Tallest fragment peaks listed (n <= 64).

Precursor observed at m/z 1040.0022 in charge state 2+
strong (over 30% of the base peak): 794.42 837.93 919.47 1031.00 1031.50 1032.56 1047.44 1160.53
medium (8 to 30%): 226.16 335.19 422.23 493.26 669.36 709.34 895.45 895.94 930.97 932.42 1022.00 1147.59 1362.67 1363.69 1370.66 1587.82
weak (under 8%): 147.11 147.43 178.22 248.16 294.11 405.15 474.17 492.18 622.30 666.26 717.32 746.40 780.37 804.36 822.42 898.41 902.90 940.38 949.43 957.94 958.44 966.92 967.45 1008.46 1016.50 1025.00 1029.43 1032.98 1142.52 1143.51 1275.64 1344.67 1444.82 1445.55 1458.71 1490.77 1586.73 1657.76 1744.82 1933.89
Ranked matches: {"SMADSPKSQDIPLSEASSTK": 0.99}
Chemical formula: C85H143N23O35S
Calculated monoisotopic mass: 2077.9838 Da
Intensity explained: 89%
Measured neutral mass: 2077.990 Da
Order taken from the database: S1-M2
What each peak is: 147.11 -> y1+ +K, 248.16 -> y2+ +T, 335.19 -> y3+ +S, 422.23 -> y4+ +S, 493.26 -> y5+ +A, 622.30 -> y6+ +E, 709.34 -> y7+ +S, 822.42 -> y8+ +L, 919.47 -> y9+ +P, 1032.56 -> y10+ +I, 1147.59 -> y11+ +D, 1275.64 -> y12+ +Q, 1362.67 -> y13+ +S, 1490.77 -> y14+ +K, 1587.82 -> y15+ +P, 794.42 -> y15++, 837.93 -> y16++ +S, 895.45 -> y17++ +D, 930.97 -> y18++ +A, 405.15 -> b4+, 492.18 -> b5+ +S, 717.32 -> b7+ +PK, 804.36 -> b8+ +S, 932.42 -> b9+ +Q, 1047.44 -> b10+ +D, 1160.53 -> b11+ +I, 1370.66 -> b13+ +PL, 1586.73 -> b15+ +SE, 1657.76 -> b16+ +A, 1744.82 -> b17+ +S, 1344.67 -> y13-H2O+, 474.17 -> b5-H2O+, 1029.43 -> b10-H2O+, 1142.52 -> b11-H2O+, 1143.51 -> b11-NH3+, 957.94 -> b19-H2O++, 958.44 -> b19-NH3++, 1031.00 -> precursor-H2O++, 1031.50 -> precursor-NH3++, 226.16 -> int(PK), 669.36 -> int(PKSQDI), 895.94 -> y17++ 13C

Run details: Dissociation method: HCD. Origin: chemical peptide synthesis.